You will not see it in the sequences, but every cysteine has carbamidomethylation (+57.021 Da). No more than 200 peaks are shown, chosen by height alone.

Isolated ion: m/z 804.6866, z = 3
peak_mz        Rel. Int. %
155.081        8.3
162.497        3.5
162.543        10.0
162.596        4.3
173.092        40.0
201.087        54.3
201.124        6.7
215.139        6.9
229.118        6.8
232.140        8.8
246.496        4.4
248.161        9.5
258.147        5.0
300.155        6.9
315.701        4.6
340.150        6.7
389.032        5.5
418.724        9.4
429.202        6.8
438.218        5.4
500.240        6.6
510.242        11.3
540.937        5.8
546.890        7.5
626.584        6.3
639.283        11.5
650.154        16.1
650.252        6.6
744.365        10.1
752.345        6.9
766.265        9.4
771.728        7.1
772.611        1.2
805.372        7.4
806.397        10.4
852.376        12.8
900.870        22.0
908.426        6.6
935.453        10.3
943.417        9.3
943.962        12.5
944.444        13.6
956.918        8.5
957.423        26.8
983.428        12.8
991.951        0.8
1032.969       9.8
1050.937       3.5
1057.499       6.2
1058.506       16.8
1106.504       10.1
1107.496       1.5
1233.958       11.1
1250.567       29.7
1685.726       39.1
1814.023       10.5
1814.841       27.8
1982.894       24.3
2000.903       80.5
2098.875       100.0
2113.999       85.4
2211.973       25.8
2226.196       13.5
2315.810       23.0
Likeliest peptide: AELDALDAQHAKS(ph)DDIEMMTK (confidence 0.90)
PTMs: phosphorylation on S13
Theoretical neutral mass: 2411.0386 Da
Precursor error: -0.3 ppm
Bond coverage: 7 of 20
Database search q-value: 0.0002
Precursor neutral mass: 2411.038 Da
Order taken from the database: A1-E2, L6-I16, T20-K21
Fragment annotation: 173.092 -> a2, 201.087 -> b2, 201.124 -> internal LD-CO, 229.118 -> internal LD, 248.161 -> y2, 300.155 -> internal LDA, 429.202 -> b4, 500.240 -> b5, 510.242 -> y4, 639.283 -> y5, 943.417 -> b17-NH3++, 956.918 -> y16++, 983.428 -> y17-H2O++, 1057.499 -> y19-H3PO4++, 1106.504 -> y19++, 1250.567 -> y11-H3PO4, 1814.841 -> y16-H3PO4, 2000.903 -> y18-H3PO4, 2098.875 -> y18, 2113.999 -> y19-H3PO4, 2211.973 -> y19

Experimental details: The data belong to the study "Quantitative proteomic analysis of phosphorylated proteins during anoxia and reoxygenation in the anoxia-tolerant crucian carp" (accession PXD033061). Organism of origin: Carassius carassius. Recorded for this sample: material: brain; extract: phosphopeptides (TiO2 enrichment). The digest was prepared with trypsin. Instrument of acquisition: Q Exactive.